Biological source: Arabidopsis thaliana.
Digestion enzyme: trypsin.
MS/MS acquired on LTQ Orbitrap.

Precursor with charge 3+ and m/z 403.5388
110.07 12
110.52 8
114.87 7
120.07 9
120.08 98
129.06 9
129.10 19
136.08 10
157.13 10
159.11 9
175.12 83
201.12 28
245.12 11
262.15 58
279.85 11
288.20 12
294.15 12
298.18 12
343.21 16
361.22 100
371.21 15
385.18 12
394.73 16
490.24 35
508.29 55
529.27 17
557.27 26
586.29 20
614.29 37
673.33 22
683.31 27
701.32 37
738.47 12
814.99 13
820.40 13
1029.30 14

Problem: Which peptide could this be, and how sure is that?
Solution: VRDGEGSFVSR - 0.99

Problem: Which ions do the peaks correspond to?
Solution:
| m/z | ion |
|---|---|
| 361.22 | y3 |
| 120.08 | b2-17^2 |
| 175.12 | y1 |
| 262.15 | y2 |
| 508.29 | y4 |
| 614.29 | b6 |
| 701.32 | b7 |
| 683.31 | b7-18 |
| 557.27 | b5 |
| 673.33 | a7 |
| 586.29 | a6 |
| 529.27 | a5 |
| 343.21 | a3 |
| 820.40 | y8-18 |
| 245.12 | y2-17 |